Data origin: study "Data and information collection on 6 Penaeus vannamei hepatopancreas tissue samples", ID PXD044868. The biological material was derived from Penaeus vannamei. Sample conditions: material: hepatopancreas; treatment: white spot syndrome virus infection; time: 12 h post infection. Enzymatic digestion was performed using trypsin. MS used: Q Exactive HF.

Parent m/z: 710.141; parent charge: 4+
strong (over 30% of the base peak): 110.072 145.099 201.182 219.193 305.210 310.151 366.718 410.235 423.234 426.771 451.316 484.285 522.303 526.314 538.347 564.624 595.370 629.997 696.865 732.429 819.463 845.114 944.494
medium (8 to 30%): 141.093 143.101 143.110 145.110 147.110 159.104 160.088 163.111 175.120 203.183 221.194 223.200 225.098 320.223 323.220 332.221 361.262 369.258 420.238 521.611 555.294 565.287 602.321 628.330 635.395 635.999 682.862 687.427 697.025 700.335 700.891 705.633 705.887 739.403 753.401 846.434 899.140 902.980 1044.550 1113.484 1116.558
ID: [iTRAQ8plex]-K[iTRAQ8plex]DDQC[Carbamidomethyl]HLGELTISHGSK[iTRAQ8plex]
Confidence: 99%
Modified residues: an iTRAQ 8-plex tag on the N-terminus, an iTRAQ 8-plex tag on K1, carbamidomethylation on C5 and an iTRAQ 8-plex tag on K17
Elemental formula: C100[13C]21H201N34[15N]3O38S
Monoisotopic mass: 2836.5270 Da
Bond coverage: 15 of 16
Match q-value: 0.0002
Precursor neutral mass: 2836.535 Da
Fragment assignments: 110.072 (immonium H), 225.098 (int(SH)), 305.210 (intact tag), 366.718 (y(4)++), 369.258 (b(1)++), 410.235 (y(5)++), 426.771 (b(2)++), 451.316 (y(1)+), 484.285 (b(3)++), 521.611 (b(8)+++), 538.347 (y(2)+), 564.624 (b(9)+++), 595.370 (y(3)+), 602.321 (b(10)+++), 628.330 (b(5)++), 635.999 (b(11)+++), 696.865 (b(6)++), 705.633 (precursor-H2O++++), 705.887 (precursor-NH3++++), 732.429 (y(4)+), 753.401 (b(7)++), 819.463 (y(5)+), 846.434 (b(9)++), 902.980 (b(10)++), 944.494 (b(11)-H2O++), 1044.550 (b(13)-H2O++)